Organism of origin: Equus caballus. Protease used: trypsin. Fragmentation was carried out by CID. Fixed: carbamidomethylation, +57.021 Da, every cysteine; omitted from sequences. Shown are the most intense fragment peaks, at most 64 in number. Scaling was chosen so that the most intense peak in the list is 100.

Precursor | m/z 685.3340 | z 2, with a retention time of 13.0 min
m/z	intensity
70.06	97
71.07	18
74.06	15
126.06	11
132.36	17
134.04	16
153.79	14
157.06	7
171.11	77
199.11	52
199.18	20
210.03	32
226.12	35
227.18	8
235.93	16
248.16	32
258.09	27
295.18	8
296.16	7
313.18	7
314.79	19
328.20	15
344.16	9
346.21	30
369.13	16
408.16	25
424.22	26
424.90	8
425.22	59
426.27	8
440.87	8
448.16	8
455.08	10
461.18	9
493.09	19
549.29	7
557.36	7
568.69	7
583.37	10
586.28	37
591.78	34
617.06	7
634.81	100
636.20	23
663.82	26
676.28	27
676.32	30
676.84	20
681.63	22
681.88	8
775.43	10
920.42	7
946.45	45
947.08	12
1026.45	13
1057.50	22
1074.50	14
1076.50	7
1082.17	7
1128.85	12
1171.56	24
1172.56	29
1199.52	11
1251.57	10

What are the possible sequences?
1. TPPQPCPAAAMTK (confident)

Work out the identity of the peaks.
imm P at 70.06, a2 at 171.11, b2 at 199.11, PQ internal at 226.12, y2 at 248.16, PC internal at 258.09, b3 at 296.16, b4 at 424.22, y11++ at 586.28, y12++ at 634.81, precursor-H2O++ at 676.32, b9 at 920.42, y9 at 946.45, y10-NH3 at 1057.50, y10 at 1074.50, y11 at 1171.56, y11 isotope at 1172.56, y12-NH3 at 1251.57

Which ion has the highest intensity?
m/z 634.81: y12++, the last 12 residues (PPQPCPAAAMTK), charge 2+.